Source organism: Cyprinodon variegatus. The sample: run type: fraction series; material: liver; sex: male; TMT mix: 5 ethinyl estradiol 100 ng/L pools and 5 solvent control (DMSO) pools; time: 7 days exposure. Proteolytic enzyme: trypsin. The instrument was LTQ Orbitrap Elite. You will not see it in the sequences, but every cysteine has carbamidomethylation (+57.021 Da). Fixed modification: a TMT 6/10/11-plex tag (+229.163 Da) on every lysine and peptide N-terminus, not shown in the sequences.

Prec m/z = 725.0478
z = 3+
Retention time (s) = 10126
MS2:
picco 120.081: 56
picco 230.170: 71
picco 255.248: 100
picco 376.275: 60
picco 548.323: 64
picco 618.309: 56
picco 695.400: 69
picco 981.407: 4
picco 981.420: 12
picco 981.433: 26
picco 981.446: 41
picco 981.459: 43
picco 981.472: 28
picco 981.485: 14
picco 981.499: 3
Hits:
1. IDCFSELPTSVFGDK	fairly confident
Elemental formula: C92[13C]8H155N19[15N]2O30S | Theoretical neutral mass: 2172.1179 Da | Intensity explained: 65% | Bonds covered: 5 of 14 | Measured neutral mass: 2172.122 Da | Order taken from the database: I1-C3, F4-E6, L7-V11, G13-D14
Peak labels: 120.081 [F immonium]; 230.170 [intact tag]; 376.275 [y1]; 548.323 [y3]; 618.309 [b3]; 695.400 [y4]; 981.459 [b6]